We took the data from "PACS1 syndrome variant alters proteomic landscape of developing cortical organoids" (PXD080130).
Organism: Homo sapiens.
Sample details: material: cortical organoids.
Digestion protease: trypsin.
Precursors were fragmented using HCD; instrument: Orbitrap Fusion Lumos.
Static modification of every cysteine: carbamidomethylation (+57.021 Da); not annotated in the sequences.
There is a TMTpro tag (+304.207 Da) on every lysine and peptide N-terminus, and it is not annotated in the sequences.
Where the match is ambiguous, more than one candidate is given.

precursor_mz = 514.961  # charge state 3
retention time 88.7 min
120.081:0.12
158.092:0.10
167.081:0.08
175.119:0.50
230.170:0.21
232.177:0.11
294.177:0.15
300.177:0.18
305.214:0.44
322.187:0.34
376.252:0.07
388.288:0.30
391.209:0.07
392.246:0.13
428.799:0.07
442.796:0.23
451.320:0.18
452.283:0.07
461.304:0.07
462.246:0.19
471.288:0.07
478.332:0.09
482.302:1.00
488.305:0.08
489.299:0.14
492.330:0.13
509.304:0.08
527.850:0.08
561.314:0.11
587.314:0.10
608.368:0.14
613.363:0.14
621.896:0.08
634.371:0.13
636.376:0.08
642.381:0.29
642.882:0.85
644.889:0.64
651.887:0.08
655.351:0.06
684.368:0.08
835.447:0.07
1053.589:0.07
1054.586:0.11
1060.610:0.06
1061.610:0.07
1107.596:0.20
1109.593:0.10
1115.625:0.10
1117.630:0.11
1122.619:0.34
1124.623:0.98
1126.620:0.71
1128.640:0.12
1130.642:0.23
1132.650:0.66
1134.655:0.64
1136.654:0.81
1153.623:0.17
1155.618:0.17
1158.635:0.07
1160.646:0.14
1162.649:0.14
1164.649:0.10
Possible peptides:
* FKVAS[Phospho]FR: 99%
Modified residues: phosphorylation on S5; Theoretical neutral mass: 1541.8616 Da; Bonds covered: 6 of 6; Protein match: Phosphatidylethanolamine-binding protein 1 (PEBP1, P30086); Residues: 149-155; Neutral mass: 1541.861 Da
Peak annotations: 120.081 imm(F), 158.092 y1-NH3, 175.119 y1, 305.214 cleaved tag, 322.187 y2, 391.209 y3-H3PO4, 442.796 b2^2+, 452.283 b1, 462.246 y4-H3PO4, 482.302 precursor-H3PO4^3+, 492.330 b3^2+, 527.850 b4^2+, 561.314 y5-H3PO4